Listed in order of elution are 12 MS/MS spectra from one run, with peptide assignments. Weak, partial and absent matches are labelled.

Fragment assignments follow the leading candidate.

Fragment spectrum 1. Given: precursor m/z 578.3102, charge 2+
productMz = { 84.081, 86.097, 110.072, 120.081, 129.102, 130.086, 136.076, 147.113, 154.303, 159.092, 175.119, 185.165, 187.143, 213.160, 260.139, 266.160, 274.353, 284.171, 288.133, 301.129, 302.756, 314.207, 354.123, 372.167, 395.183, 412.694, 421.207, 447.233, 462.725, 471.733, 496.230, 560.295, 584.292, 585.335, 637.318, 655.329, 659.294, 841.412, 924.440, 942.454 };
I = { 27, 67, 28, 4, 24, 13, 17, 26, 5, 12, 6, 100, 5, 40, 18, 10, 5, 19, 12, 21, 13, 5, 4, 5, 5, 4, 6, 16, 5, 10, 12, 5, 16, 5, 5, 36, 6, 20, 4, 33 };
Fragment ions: 147.113 [y(1) +K], 284.171 [y(2) +H], 447.233 [y(3) +Y], 584.292 [y(4) +H], 655.329 [y(5) +A], 841.412 [y(6) +W], 421.207 [y(6)(2+)], 942.454 [y(7) +T], 471.733 [y(7)(2+)], 213.160 [b(2) +VL], 314.207 [b(3) +T], 129.102 [y(1)-18], 130.086 [y(1)-17], 266.160 [y(2)-18], 412.694 [y(6)-17(2+)], 924.440 [y(7)-18], 462.725 [y(7)-18(2+)], 185.165 [a(2)], 260.139 [int(TW-28)], 288.133 [int(TW)], 301.129 [int(HY)], 372.167 [int(AHY)], 395.183 [int(WAH)], 496.230 [int(TWAH)], 84.081 [imm. K-17], 86.097 [imm. L/I], 110.072 [imm. H], 136.076 [imm. Y], 159.092 [imm. W]
Assignment: VLTWAHYHK picked at isotope +1
Reliability: confident
Elemental formula: C56H79N15O12; Explained intensity: 91%; Cleavages seen: 7 of 8; Neutral mass: 1154.606 Da (M+1 peak)

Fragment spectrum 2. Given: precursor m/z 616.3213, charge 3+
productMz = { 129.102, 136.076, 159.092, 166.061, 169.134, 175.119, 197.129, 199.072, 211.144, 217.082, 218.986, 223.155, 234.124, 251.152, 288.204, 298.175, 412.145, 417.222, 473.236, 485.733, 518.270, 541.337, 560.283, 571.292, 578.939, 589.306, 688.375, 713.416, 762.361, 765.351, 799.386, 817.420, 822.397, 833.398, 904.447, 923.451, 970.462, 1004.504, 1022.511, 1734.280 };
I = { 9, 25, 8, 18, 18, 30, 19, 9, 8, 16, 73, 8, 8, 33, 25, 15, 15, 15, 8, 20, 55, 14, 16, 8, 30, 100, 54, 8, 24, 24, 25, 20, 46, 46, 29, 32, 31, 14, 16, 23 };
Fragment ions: 175.119 [y(1) +R], 417.222 [y(3) +QN], 518.270 [y(4) +T], 589.306 [y(5) +A], 688.375 [y(6) +V], 817.420 [y(7) +E], 904.447 [y(8) +S], 541.337 [b(4)], 713.416 [b(6) +TA], 571.292 [y(5)-18]
Assignment: EK[Carbamidomethyl]LLTATESEVATQNR
Reliability: tentative
Alternative assignments: [Carbamidomethyl]-EKLLTATESEVATQNR - doubtful; E[Carbamidomethyl]KLLTATESEVATQNR - doubtful
Neutral mass: 1845.942 Da

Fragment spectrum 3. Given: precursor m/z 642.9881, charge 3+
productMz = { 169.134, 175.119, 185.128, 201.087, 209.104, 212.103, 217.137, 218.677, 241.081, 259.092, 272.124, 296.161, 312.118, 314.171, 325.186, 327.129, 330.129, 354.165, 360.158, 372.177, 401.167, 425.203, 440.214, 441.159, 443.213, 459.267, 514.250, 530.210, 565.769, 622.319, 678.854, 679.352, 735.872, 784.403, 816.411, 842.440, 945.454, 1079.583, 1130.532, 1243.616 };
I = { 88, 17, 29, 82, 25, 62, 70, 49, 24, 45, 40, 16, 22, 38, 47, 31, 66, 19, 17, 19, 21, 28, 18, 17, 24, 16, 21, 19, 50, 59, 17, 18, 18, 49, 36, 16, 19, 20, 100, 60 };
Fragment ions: 175.119 [y(1) +R], 459.267 [y(4) +NVA], 816.411 [y(6) +H[Carbamidomethyl]Y], 945.454 [y(7) +E], 1130.532 [y(9) +GQ], 565.769 [y(9)(2+)], 1243.616 [y(10) +I], 678.854 [y(11)(2+) +I], 735.872 [y(12)(2+) +N], 784.403 [y(13)(2+) +P], 360.158 [b(3) +IMD], 217.137 [a(2)], 325.186 [int(PNI)], 327.129 [int(DPN)], 440.214 [int(DPNI)], 679.352 [y(11)(2+) iso1]
Assignment: IMDPNIIGQEH[Carbamidomethyl]YNVAR
Reliability: tentative
Neutral mass: 1925.942 Da

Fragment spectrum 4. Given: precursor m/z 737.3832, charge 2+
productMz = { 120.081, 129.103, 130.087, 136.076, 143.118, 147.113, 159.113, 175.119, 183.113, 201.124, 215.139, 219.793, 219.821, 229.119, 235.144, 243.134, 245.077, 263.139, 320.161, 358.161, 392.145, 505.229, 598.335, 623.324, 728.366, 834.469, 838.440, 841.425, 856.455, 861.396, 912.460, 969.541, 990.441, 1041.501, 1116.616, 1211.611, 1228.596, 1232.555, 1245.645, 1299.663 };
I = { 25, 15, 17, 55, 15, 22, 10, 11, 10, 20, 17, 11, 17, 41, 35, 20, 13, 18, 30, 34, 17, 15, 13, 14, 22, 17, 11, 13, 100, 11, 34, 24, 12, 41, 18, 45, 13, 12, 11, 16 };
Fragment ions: nothing assigned
Assignment: no reliable match
Neutral mass: 1472.752 Da

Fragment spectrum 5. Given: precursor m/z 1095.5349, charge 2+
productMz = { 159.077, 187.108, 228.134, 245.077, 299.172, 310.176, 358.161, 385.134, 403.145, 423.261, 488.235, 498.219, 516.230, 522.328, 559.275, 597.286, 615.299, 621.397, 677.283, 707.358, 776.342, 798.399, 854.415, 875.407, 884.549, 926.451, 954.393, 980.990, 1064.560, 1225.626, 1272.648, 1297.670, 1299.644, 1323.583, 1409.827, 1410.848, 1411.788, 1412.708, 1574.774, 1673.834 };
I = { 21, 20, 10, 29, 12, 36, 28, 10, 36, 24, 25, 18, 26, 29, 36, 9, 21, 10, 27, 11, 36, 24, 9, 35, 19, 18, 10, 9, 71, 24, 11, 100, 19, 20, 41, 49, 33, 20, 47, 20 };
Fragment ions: 310.176 [y(2) +YK], 423.261 [y(3) +I], 522.328 [y(4) +V], 621.397 [y(5) +V], 1297.670 [y(11)], 1574.774 [y(13) +YN], 1673.834 [y(14) +V], 159.077 [b(2) +GT], 403.145 [b(4) +DE], 516.230 [b(5) +I], 615.299 [b(6) +V], 385.134 [b(4)-18], 498.219 [b(5)-18], 597.286 [b(6)-18], 488.235 [a(5)], 358.161 [int(DEI)]
Assignment: GTDEIVYNPDSDYVVVIYK picked at isotope +1
Reliability: confident
Elemental formula: C100H149N21O34; Explained intensity: 44%; Cleavages seen: 9 of 18; Neutral mass: 2189.055 Da (M+1 peak)

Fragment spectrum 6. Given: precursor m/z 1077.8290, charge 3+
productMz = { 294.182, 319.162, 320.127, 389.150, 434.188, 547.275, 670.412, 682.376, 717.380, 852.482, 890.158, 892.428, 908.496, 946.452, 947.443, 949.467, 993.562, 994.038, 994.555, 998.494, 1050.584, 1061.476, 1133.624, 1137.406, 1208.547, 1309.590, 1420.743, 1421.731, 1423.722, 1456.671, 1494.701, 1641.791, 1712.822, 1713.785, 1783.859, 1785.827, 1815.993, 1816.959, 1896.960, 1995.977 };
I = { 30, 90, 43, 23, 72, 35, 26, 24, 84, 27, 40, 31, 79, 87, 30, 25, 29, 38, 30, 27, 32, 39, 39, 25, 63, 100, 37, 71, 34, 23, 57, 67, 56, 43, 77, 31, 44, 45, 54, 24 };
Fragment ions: 319.162 [y(3) +GDK], 434.188 [y(4) +D], 547.275 [y(5) +I], 717.380 [y(7) +GL], 946.452 [y(9) +ND], 1061.476 [y(10) +D], 1208.547 [y(11) +F], 1309.590 [y(12) +T], 1494.701 [y(13) +K[Carbamidomethyl]], 1641.791 [y(14) +F], 1712.822 [y(15) +A], 1783.859 [y(16) +A], 892.428 [y(16)(2+)], 1896.960 [y(17) +I], 1995.977 [y(18) +V], 998.494 [y(18)(2+)], 1456.671 [y(27)(2+)], 320.127 [b(3) +M[Oxidation]AT], 1137.406 [b(11)], 389.150 [b(4)-18]
Assignment: M[Oxidation]ATSGANDEDEVVIAAFK[Carbamidomethyl]TFDNDGLIDGDK
Reliability: fairly confident
Elemental formula: C136H211N35O54S; Explained intensity: 59%; Cleavages seen: 16 of 29; Neutral mass: 3230.465 Da

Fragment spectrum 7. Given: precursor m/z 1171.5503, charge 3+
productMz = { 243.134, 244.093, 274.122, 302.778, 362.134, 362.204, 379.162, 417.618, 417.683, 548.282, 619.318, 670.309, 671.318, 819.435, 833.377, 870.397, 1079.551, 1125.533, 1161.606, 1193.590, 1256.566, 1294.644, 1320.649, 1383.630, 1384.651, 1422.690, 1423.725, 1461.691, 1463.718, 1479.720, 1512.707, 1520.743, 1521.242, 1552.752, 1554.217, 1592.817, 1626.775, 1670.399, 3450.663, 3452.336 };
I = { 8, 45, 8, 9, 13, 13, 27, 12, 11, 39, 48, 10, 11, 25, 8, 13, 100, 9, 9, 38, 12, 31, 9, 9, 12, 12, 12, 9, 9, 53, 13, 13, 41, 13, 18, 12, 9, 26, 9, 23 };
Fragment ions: 362.204 [y(3) +QSK], 548.282 [y(4) +W], 619.318 [y(5) +A], 819.435 [y(7) +SL], 1079.551 [y(9) +PY], 1193.590 [y(10) +N], 1294.644 [y(11) +T], 1422.690 [y(12) +Q], 1479.720 [y(13) +G], 1592.817 [y(14) +L], 1552.752 [y(28)(2+)], 244.093 [b(3) +GDA], 833.377 [b(8)], 1520.743 [y(28)-64(2+)], 1256.566 [b(24)-17(2+)], 243.134 [int(EI)], 1521.242 [y(28)-64(2+) iso1]
Assignment: GDAYPSEIGASVHMVM[Oxidation]QELGQTNPYSLAWQSK picked at isotope +2
Reliability: tentative
Alternative assignments: GDAYPSEIGASVHM[Oxidation]VMQELGQTNPYSLAWQSK picked at isotope +2 - tentative
Neutral mass: 3511.629 Da (M+2 peak)

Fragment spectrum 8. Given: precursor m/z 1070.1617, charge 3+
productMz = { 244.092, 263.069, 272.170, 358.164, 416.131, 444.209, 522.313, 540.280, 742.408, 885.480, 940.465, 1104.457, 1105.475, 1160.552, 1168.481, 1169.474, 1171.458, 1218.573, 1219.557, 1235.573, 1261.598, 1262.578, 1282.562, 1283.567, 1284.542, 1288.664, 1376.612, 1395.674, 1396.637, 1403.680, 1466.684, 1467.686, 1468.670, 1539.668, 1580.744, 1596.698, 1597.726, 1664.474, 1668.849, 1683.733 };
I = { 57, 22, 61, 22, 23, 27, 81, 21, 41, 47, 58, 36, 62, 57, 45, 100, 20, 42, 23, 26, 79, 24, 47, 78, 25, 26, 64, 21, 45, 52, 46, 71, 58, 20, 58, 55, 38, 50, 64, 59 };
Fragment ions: 272.170 [y(2) +PR], 522.313 [y(4) +HL], 940.465 [y(8)], 1160.552 [y(10) +GY], 1261.598 [y(11) +T], 1376.612 [y(12) +D], 1539.668 [y(13) +Y], 1596.698 [y(14) +G], 1683.733 [y(15) +S], 1282.562 [b(11)], 1468.670 [b(26)(2+)], 1283.567 [b(11) iso1]
Assignment: SLIDM[Oxidation]YSEVLDELSGYDTGYTMADHLPR picked at isotope +1
Reliability: fairly confident
Elemental formula: C139H211N33O50S2; Explained intensity: 39%; Cleavages seen: 10 of 27; Neutral mass: 3207.463 Da (M+1 peak)

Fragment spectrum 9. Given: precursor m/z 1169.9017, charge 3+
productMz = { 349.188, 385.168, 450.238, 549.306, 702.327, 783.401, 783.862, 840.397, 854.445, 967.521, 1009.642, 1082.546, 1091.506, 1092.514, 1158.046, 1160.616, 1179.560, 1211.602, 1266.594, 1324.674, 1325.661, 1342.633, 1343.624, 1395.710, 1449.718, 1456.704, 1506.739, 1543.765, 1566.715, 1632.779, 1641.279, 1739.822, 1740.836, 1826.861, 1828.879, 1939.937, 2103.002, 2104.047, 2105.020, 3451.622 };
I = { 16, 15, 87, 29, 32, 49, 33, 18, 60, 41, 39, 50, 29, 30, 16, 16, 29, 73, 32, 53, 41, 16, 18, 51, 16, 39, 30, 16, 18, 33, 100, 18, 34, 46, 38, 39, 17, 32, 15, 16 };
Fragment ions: 349.188 [y(3) +AMK], 450.238 [y(4) +T], 549.306 [y(5) +V], 783.401 [y(7) +SF], 854.445 [y(8) +A], 967.521 [y(9) +L], 1082.546 [y(10) +D], 1211.602 [y(11) +E], 1324.674 [y(12) +L], 1395.710 [y(13) +A], 1739.822 [y(16) +SEQ], 1826.861 [y(17) +S], 1939.937 [y(18) +L], 2103.002 [y(19) +Y], 1506.739 [y(27)(2+)], 1641.279 [y(30)(2+) +PTA], 1266.594 [b(12)], 702.327 [b(13)(2+) +H], 1566.715 [b(14) +Y], 783.862 [b(14)(2+)], 840.397 [b(15)(2+) +L], 1091.506 [b(20)(2+)], 1632.779 [y(30)-17(2+)], 385.168 [int(PTAD)], 1740.836 [y(16) iso1]
Assignment: SHPTADLSTENLHYLSSEQALEDLASFVTAMK picked at isotope +2
Reliability: confident
Elemental formula: C152H237N39O54S; Explained intensity: 73%; Cleavages seen: 17 of 31; Neutral mass: 3506.683 Da (M+2 peak)

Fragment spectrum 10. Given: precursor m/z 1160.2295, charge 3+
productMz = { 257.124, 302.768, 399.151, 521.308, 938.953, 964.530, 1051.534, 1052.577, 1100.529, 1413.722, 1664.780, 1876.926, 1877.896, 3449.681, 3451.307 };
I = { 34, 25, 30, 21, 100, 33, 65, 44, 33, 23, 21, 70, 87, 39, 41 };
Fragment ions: 521.308 [y(4)], 964.530 [y(8)], 1876.926 [y(17)], 938.953 [y(17)(2+)], 257.124 [b(3) +NAA], 399.151 [int(PEGD)]
Assignment: NAAWVLESEVENASVPEGDGQELSC[Carbamidomethyl]GLLNLFK picked at isotope +3
Reliability: tentative
Alternative assignments: NAAWVLESEVEN[Deamidated]ASVPEGDGQELSC[Carbamidomethyl]GLLNLFK picked at isotope +2 - doubtful
Neutral mass: 3477.667 Da (M+3 peak)

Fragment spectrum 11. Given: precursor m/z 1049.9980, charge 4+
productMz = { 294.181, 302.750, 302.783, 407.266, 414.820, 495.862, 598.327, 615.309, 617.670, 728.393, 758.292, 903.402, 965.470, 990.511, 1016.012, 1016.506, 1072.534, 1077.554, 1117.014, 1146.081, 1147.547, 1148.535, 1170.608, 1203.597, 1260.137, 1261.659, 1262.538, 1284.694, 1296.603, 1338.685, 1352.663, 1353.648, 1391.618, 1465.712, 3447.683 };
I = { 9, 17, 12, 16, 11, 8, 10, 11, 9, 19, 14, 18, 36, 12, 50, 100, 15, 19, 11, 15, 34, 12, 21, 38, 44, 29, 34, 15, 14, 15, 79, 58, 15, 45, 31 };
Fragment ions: 1170.608 [y(10)], 965.470 [y(17)(2+)], 1016.012 [y(18)(2+) +T], 1072.534 [y(19)(2+) +L], 1146.081 [y(20)(2+) +F], 1203.597 [y(21)(2+) +D], 1260.137 [y(22)(2+) +L], 903.402 [b(8)], 1016.506 [b(9) +L], 1147.547 [b(10) +M], 1262.538 [b(11) +D], 1391.618 [b(12) +E], 3447.683 [y(31)-17], 598.327 [b(5)-18]
Assignment: EPIIYDGDLMDEEGVLDFLTSLEAMDLPDRIEEVNAK picked at isotope +2
Reliability: fairly confident
Elemental formula: C183H288N42O66S2; Explained intensity: 51%; Cleavages seen: 12 of 36; Neutral mass: 4195.963 Da (M+2 peak)

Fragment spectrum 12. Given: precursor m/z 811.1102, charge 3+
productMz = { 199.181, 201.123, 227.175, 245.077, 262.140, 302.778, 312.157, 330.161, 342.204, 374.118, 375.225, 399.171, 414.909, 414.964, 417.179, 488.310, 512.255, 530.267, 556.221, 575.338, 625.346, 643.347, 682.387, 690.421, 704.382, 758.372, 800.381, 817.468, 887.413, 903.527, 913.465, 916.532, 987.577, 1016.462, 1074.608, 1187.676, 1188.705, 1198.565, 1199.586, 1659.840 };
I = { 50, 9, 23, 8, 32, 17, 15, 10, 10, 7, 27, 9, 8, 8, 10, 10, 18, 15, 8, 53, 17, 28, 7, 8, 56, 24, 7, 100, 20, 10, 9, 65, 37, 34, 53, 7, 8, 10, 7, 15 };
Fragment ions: 262.140 [y(2) +DK], 375.225 [y(3) +L], 488.310 [y(4) +L], 575.338 [y(5) +S], 704.382 [y(6) +E], 817.468 [y(7) +I], 916.532 [y(8) +V], 987.577 [y(9) +A], 1074.608 [y(10) +S], 1187.676 [y(11) +L], 227.175 [b(2) +LL], 643.347 [b(6)], 625.346 [b(6)-18], 199.181 [a(2)], 201.123 [int(SI)], 245.077 [int(DE)], 342.204 [int(ILD)], 374.118 [int(DEE)], 417.179 [int(PTMS)], 530.267 [int(PTMSI)]
Assignment: LLPTMSILDEELSAVIESLLDK picked at isotope +2
Reliability: confident
Elemental formula: C108H185N23O37S; Explained intensity: 71%; Cleavages seen: 12 of 21; Neutral mass: 2430.309 Da (M+2 peak)

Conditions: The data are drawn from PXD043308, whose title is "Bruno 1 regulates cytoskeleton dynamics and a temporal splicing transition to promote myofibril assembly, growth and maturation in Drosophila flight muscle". The specimen is from Drosophila melanogaster. Recorded for this sample: material: flight muscle. The peptides come from proteins digested with trypsin. How were the spectra acquired? On Q Exactive HF, using HCD.